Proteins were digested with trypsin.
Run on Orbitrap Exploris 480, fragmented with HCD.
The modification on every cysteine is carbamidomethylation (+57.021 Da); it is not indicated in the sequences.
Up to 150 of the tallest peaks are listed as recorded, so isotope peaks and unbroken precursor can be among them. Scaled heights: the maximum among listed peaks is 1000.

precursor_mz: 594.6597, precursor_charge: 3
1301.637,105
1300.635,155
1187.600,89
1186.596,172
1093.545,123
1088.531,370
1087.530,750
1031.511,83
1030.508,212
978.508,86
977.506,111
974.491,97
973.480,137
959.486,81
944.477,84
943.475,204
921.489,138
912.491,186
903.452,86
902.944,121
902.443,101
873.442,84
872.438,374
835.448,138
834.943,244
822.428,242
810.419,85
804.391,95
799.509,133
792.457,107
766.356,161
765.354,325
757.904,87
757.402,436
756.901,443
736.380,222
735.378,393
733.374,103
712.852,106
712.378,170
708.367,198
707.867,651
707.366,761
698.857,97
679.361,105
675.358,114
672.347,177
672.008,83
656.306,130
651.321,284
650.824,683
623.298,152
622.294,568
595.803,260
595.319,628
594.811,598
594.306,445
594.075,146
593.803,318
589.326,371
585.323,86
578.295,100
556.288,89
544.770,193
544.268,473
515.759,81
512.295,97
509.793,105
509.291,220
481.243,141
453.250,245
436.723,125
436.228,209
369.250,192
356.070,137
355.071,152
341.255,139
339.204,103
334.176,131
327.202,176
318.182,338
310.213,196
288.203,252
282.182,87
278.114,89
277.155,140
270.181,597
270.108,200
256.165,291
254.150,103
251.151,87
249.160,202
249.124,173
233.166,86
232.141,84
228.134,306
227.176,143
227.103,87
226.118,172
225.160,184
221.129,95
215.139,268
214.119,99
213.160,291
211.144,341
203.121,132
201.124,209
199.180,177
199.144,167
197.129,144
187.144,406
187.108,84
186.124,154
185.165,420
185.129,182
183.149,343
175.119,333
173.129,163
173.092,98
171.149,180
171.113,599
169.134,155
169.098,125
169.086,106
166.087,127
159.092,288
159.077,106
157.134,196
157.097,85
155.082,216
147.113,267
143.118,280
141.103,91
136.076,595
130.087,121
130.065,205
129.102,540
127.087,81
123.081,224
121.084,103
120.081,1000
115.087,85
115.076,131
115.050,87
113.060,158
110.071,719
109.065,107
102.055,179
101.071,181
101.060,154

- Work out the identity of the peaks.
  175.119: y1
232.141: y2
436.228: y4
622.294: y6
735.378: y7
872.438: y8
436.723: y8(2+)
943.475: y9
1030.508: y10
515.759: y10(2+)
1087.530: y11
544.268: y11(2+)
1186.596: y12
1300.635: y13
650.824: y13(2+)
707.366: y14(2+)
756.901: y15(2+)
834.943: y17(2+)
171.113: b2
270.181: b3
369.250: b4
698.857: y14-NH3(2+)
143.118: a2
341.255: a4
256.165: internal GVV
327.202: internal VLN
102.055: Imm-E
110.071: Imm-H
120.081: Imm-F
121.084: Imm-F 13C
544.770: y11(2+) 13C
623.298: y6 13C
651.321: y13(2+) 13C
707.867: y14(2+) 13C
708.367: y14(2+) 13C2
736.380: y7 13C
757.402: y15(2+) 13C
757.904: y15(2+) 13C2
835.448: y17(2+) 13C
873.442: y8 13C
944.477: y9 13C
1031.511: y10 13C
1088.531: y11 13C
1187.600: y12 13C
1301.637: y13 13C

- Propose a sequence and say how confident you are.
  1. IGVVLNVGSAHIGEFGGR [99%]

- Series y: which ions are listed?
  y1, y2, y4, y6, y7, y8, y9, y10, y11, y12, y13, y14, y15 and y17.